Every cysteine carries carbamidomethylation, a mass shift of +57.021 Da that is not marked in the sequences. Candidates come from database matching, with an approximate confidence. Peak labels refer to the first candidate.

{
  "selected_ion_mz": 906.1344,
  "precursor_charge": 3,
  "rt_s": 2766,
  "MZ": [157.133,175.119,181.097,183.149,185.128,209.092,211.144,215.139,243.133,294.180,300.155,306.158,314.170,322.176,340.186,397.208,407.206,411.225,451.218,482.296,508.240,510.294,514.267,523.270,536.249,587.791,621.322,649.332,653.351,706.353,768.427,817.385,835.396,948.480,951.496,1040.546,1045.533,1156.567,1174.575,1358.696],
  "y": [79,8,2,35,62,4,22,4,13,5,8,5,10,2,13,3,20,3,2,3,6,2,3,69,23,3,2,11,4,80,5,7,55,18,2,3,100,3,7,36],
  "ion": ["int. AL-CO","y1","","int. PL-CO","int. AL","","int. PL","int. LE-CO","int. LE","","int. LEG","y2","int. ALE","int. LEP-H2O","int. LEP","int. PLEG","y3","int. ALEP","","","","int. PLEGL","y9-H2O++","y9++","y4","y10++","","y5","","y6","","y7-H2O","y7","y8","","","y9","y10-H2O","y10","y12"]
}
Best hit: ISSQGDGACVLLRALEPLEGLETMR selected as M+1 90%
Elemental formula: C114H195N33O39S2
Theoretical neutral mass: 2714.3731 Da
Share of listed intensity explained: 95%
Cleavages seen: 11 of 24
Taxon: Homo sapiens
Precursor neutral mass: 2715.381 Da (M+1 peak)

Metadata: Organism(s): Homo sapiens. The fragments were produced by HCD.